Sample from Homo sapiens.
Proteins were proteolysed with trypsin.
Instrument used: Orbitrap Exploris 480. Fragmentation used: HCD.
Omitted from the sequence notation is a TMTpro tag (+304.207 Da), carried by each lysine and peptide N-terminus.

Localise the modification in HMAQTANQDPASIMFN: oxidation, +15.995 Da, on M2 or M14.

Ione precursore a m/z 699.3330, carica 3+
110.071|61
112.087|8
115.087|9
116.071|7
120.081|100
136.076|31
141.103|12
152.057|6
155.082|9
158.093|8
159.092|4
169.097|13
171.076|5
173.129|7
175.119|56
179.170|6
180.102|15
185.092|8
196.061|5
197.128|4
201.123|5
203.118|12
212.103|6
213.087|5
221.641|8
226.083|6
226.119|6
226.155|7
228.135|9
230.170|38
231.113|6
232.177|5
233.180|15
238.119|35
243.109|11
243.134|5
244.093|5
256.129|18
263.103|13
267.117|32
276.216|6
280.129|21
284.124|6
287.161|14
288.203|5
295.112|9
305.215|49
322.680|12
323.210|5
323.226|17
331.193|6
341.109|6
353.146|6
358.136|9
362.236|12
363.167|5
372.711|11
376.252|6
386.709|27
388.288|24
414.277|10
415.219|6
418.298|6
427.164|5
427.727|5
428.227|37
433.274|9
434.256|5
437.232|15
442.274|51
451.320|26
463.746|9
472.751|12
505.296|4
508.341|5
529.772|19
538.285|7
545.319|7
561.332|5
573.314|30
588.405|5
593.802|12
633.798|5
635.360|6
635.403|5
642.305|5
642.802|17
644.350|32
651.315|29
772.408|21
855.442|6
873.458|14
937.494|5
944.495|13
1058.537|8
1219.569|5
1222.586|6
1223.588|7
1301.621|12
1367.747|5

On the basis of b2 at 573.314, b3 at 644.350 and b9^2 at 651.315, the site that fits is M14, not M2. The residue carrying it is M14: HMAQTANQDPASIM[+15.9949]FN.

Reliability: confident
Fragment annotation: 110.071 immonium H | 120.081 immonium F | 141.103 internal-PA-CO | 169.097 internal-PA | 173.129 internal-SI-CO | 185.092 internal-DP-CO | 201.123 internal-SI | 213.087 internal-DP | 221.641 b1^2 | 238.119 internal-PAS-H2O | 243.109 internal-NQ | 244.093 internal-QD | 256.129 internal-PAS | 263.103 y2-NH3 | 267.117 internal-M[+15.9949]F-CO | 280.129 y2 | 284.124 internal-DPA | 287.161 b2^2 | 295.112 internal-M[+15.9949]F | 305.215 tag ion | 322.680 b3^2 | 358.136 internal-NQD | 363.167 y3-CH4SO | 386.709 b4^2 | 414.277 a1 | 427.164 y3 | 428.227 b5-H2O^2 | 437.232 b5^2 | 442.274 b1 | 463.746 b6-H2O^2 | 472.751 b6^2 | 529.772 b7^2 | 545.319 a2 | 573.314 b2 | 593.802 b8^2 | 642.305 b9-H2O^2 | 642.802 b9-NH3^2 | 644.350 b3 | 651.315 b9^2 | 772.408 b4 | 855.442 b5-H2O | 873.458 b5 | 944.495 b6 | 1058.537 b7 | 1301.621 b9